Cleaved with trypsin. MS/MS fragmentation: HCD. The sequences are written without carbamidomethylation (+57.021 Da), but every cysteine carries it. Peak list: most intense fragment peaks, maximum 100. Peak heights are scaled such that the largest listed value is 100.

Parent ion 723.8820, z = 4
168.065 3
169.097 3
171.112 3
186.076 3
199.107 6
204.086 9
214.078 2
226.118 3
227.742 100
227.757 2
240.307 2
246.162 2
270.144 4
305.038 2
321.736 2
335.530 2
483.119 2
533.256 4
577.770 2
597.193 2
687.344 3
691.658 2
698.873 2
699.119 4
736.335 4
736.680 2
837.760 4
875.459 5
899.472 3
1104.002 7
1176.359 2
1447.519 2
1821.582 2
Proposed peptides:
- TPALSPQRPLTTQQPQSGTLKEPDSSK (low, 60%)
Identified fragments:
199.11 b2
270.14 b3
533.26 y5
171.11 a2
687.34 y13++